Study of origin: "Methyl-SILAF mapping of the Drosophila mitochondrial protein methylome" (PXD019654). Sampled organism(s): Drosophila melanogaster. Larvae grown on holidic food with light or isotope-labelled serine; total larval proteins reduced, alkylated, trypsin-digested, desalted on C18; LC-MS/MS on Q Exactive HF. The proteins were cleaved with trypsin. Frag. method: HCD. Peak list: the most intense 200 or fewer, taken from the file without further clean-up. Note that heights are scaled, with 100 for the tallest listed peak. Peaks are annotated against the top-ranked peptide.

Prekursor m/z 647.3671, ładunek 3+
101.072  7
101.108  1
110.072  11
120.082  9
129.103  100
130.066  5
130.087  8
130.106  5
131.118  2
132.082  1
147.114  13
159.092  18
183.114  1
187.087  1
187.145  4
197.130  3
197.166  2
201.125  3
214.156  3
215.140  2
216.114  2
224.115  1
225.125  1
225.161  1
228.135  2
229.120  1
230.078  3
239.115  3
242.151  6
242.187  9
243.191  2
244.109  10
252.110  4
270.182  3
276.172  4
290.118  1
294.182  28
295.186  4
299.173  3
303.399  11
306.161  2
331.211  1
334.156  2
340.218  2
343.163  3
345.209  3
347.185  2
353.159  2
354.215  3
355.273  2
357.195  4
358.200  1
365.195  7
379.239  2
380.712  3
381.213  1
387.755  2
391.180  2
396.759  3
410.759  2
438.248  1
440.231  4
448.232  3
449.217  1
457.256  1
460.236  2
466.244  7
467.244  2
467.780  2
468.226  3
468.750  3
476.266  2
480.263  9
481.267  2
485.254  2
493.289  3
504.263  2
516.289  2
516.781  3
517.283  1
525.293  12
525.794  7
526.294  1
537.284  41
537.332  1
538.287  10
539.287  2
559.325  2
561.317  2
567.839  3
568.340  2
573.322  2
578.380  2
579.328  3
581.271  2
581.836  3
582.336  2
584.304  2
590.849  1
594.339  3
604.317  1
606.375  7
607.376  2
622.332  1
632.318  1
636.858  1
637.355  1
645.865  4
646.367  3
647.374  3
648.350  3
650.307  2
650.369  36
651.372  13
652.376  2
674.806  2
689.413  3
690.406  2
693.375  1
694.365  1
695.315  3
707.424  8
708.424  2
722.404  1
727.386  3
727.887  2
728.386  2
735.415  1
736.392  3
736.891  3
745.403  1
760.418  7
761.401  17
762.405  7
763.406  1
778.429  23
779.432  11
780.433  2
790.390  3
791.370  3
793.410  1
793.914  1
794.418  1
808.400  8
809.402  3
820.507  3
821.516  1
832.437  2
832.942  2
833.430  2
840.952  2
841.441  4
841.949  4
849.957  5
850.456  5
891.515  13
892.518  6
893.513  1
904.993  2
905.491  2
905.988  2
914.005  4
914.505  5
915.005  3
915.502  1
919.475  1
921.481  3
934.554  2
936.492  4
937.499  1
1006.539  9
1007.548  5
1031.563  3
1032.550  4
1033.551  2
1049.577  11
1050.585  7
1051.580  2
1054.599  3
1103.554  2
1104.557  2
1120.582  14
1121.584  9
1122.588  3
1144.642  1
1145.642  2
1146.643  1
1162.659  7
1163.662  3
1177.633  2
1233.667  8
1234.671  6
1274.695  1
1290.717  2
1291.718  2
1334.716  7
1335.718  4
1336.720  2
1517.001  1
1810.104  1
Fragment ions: 101.072 immonium Q | 101.108 immonium K | 110.072 immonium H | 120.082 immonium F | 129.103 y1-H2O | 130.087 y1-NH3 | 130.106 y1-H2O 13C | 147.114 y1 | 159.092 immonium W | 187.145 internal-TL-CO | 197.130 internal-TL-H2O | 201.125 internal-DL-CO | 214.156 internal-LQ-CO | 215.140 internal-TL | 216.114 internal-GW-CO | 224.115 internal-NH-CO | 225.161 b2-NH3 | 228.135 internal-LN | 229.120 internal-DL | 230.078 internal-ND | 239.115 internal-HT | 242.151 internal-LQ | 242.187 b2 | 243.191 b2 13C | 244.109 internal-GW | 252.110 internal-NH | 276.172 y2-H2O | 294.182 y2 | 295.186 y2 13C | 299.173 internal-QIG | 306.161 internal-WF-CO | 334.156 internal-WF | 343.163 internal-LND | 345.209 b6-H2O²⁺ | 353.159 internal-NHT | 354.215 b6²⁺ | 355.273 b3 | 357.195 internal-IGW | 358.200 internal-IGW 13C | 365.195 internal-LNH | 391.180 internal-GWF | 410.759 b7²⁺ | 466.244 internal-LNHT | 467.244 internal-LNHT 13C | 467.780 b8²⁺ | 480.263 y3 | 481.267 y3 13C | 485.254 internal-QIGW | 493.289 internal-KLNH | 504.263 internal-IGWF | 516.289 b9-H2O²⁺ | 516.781 b9-NH3²⁺ | 517.283 b9-NH3²⁺ 13C | 525.293 b9²⁺ | 525.794 b9²⁺ 13C | 526.294 b9²⁺ 13C2 | 537.284 y4 | 538.287 y4 13C | 539.287 y4 13C2 | 573.322 b10-NH3²⁺ | 578.380 a5 | 581.836 b10²⁺ | 582.336 b10²⁺ 13C | 606.375 b5 | 607.376 b5 13C | 636.858 b11-H2O²⁺ | 637.355 b11-H2O²⁺ 13C | 650.369 y5 | 651.372 y5 13C | 652.376 y5 13C2 | 689.413 b6-H2O | 707.424 b6 | 708.424 b6 13C | 722.404 b13-NH3²⁺ | 727.386 y12-H2O²⁺ | 727.887 y12-H2O²⁺ 13C | 728.386 y12-H2O²⁺ 13C2 | 736.392 y12²⁺ | 736.891 y12²⁺ 13C | 761.401 y6-NH3 | 762.405 y6-NH3 13C | 763.406 y6-NH3 13C2 | 778.429 y6 | 779.432 y6 13C | 780.433 y6 13C2 | 793.410 y13²⁺ | 793.914 y13²⁺ 13C | 794.418 y13²⁺ 13C2 | 820.507 b7 | 821.516 b7 13C | 840.952 y14-H2O²⁺ | 841.441 y14-NH3²⁺ | 841.949 y14-NH3²⁺ 13C | 849.957 y14²⁺ | 850.456 y14²⁺ 13C | 891.515 y7 | 892.518 y7 13C | 893.513 y7 13C2 | 904.993 y15-H2O²⁺ | 905.491 y15-H2O²⁺ 13C | 905.988 y15-H2O²⁺ 13C2 | 914.005 y15²⁺ | 914.505 y15²⁺ 13C | 915.005 y15²⁺ 13C2 | 915.502 y15²⁺ 13C3 | 934.554 b8 | 1006.539 y8 | 1007.548 y8 13C | 1031.563 b9-H2O | 1032.550 b9-NH3 | 1033.551 b9-NH3 13C | 1049.577 b9 | 1050.585 b9 13C | 1051.580 b9 13C2 | 1103.554 y9-NH3 | 1104.557 y9-NH3 13C | 1120.582 y9 | 1121.584 y9 13C | 1122.588 y9 13C2 | 1144.642 b10-H2O | 1145.642 b10-NH3 | 1146.643 b10-NH3 13C | 1162.659 b10 | 1163.662 b10 13C | 1233.667 y10 | 1234.671 y10 13C | 1290.717 b11 | 1291.718 b11 13C | 1334.716 y11 | 1335.718 y11 13C | 1336.720 y11 13C2
Sequences that fit:
1. IKLNHTLNDLQIGWFK	99%
Modified residues: none; Calculated mass: 1939.0680 Da; Bonds covered: 15 of 15; Species: Drosophila melanogaster